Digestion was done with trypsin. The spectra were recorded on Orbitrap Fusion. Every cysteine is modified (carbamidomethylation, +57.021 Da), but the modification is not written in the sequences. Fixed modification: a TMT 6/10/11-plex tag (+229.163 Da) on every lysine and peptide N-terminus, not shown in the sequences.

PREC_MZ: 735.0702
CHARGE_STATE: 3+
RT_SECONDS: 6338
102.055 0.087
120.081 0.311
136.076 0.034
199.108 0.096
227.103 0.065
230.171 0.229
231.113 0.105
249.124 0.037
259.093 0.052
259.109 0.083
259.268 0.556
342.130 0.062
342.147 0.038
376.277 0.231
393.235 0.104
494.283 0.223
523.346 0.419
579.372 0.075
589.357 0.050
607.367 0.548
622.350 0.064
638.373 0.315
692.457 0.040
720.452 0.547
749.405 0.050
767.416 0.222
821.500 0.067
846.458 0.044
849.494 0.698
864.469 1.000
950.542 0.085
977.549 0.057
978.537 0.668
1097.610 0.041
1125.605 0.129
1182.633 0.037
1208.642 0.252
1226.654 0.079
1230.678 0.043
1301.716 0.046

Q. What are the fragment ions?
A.
376.28,y_1 +K
523.35,y_2 +F
638.37,y_3 +D
767.42,y_4 +E
864.47,y_5 +P
977.55,y_6 +L
393.24,b_1 +Y
494.28,b_2 +T
607.37,b_3 +I
720.45,b_4 +I
849.49,b_5 +E
978.54,b_6 +E
1125.61,b_7 +F
1226.65,b_8 +T
749.41,y_4-H2O
846.46,y_5-H2O
589.36,b_3-H2O
1208.64,b_8-H2O
579.37,a_3
692.46,a_4
821.50,a_5
950.54,a_6
1097.61,a_7
199.11,internal PE-CO
227.10,internal PE
231.11,internal FT-H2O
249.12,internal FT
259.09,internal EE
342.13,internal PED
102.06,imm(E)
120.08,imm(F)
136.08,imm(Y)
230.17,whole tag

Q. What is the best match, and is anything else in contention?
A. YTIIEEFTLPEDFK
Reliability: 0.99
Runners-up: none close

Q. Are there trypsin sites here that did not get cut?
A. Zero missed sites.

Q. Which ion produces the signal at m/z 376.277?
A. m/z 376.277, ion y_1, the last residue (K), charge 1+.

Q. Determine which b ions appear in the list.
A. b1, b2, b3, b4, b5, b6, b7 and b8.

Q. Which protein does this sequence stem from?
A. Putative ribosomal RNA large subunit methyltransferase YwbD (ywbD, P39587), residues 364 to 377.